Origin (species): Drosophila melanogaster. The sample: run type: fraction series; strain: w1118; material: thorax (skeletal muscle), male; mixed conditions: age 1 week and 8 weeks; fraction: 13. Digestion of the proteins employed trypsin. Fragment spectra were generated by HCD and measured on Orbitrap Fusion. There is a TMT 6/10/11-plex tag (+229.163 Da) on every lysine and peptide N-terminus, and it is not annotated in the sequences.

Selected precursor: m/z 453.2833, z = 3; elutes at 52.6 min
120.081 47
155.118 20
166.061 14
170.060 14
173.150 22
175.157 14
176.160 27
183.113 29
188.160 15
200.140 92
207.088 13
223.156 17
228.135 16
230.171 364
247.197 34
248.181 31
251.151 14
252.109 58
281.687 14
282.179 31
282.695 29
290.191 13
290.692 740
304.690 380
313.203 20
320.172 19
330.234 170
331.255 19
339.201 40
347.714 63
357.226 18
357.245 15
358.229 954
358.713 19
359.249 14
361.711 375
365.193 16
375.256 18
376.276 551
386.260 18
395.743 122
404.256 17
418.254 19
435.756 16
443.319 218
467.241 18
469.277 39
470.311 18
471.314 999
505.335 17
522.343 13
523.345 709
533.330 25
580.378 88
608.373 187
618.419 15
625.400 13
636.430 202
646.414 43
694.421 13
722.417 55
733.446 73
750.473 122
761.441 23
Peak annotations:
| m/z | ion |
|---|---|
| 376.276 | y(1) |
| 523.345 | y(2) |
| 636.430 | y(3) |
| 750.473 | y(4) |
| 358.229 | b(1) |
| 471.314 | b(2) |
| 608.373 | b(3) |
| 304.690 | b(3)^2 |
| 722.417 | b(4) |
| 361.711 | b(4)^2 |
| 418.254 | b(5)^2 |
| 359.249 | y(1)-NH3 |
| 505.335 | y(2)-H2O |
| 618.419 | y(3)-H2O |
| 733.446 | y(4)-NH3 |
| 435.756 | y(5)-NH3^2 |
| 330.234 | a(1) |
| 443.319 | a(2) |
| 580.378 | a(3) |
| 694.421 | a(4) |
| 200.140 | NL-CO internal |
| 223.156 | LH-CO internal |
| 228.135 | NL internal |
| 251.151 | LH internal |
| 252.109 | HN internal |
| 365.193 | LHN internal |
| 120.081 | immonium F |
| 230.171 | tag ion |
Top candidate: QLHNLFK [99%]
Elemental formula: C58[13C]8H106N14[15N]2O14
Calculated monoisotopic mass: 1356.8284 Da
Error: -0.2 ppm
Share of listed intensity explained: 78%
Bond coverage: 6 of 6
Measured neutral mass: 1356.828 Da